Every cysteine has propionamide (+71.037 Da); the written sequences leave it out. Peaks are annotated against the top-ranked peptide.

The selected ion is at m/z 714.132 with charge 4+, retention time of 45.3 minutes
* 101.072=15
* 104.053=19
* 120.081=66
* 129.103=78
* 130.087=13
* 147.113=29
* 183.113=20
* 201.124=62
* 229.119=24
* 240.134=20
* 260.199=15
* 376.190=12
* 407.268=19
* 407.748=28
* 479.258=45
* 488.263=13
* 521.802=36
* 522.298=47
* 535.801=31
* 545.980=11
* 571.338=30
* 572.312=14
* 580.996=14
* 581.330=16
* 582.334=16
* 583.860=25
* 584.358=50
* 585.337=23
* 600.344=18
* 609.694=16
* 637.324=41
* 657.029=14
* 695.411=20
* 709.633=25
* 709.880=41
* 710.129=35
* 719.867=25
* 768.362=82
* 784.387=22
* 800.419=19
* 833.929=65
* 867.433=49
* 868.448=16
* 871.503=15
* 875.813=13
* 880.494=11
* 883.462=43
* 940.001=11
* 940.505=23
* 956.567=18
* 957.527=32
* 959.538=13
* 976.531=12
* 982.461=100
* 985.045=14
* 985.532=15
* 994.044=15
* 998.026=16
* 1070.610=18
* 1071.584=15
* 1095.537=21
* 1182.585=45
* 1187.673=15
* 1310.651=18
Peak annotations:
982.461,y(8)
768.362,y(6)
129.103,y(1)-H2O
120.081,F immonium
833.929,y(14)++
201.124,a(2)
867.433,y(7)
522.298,y(4)
1182.585,y(10)
479.258,b(8)-H2O++
883.462,y(15)++
637.324,y(5)
709.880,prec-NH3++++
710.129,prec-NH3++++ 13C
535.801,b(9)-H2O++
147.113,y(1)
719.867,y(12)++
709.633,prec-H2O++++
229.119,b(2)
585.337,b(10)-H2O++
940.505,y(16)++ 13C
784.387,y(13)++
1095.537,y(9)
695.411,b(6)-H2O
104.053,M immonium
407.268,y(3)
1070.610,b(9)-H2O
1310.651,y(11)
600.344,b(5)
582.334,b(5)-H2O
101.072,Q immonium
260.199,y(2)
985.532,b(17)-NH3++
994.044,b(17)++
1187.673,b(10)
1071.584,b(9)-NH3
985.045,b(17)-H2O++
130.087,y(1)-NH3
875.813,y(22)+++
488.263,b(8)++
376.190,int IFD
940.001,y(16)++
Match: EVKDKIFDLVVEKQSIDVMDDFLK
Estimated probability: 0.99
Competing matches: none found
PTMs: none
Measured neutral mass: 2852.499 Da

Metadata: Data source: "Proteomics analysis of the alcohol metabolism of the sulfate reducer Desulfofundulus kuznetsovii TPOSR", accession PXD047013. Biological source: Desulfofundulus sp. TPOSR. The peptides come from proteins digested with trypsin. Fragmentation was carried out by HCD, with Orbitrap Exploris 480 as the instrument.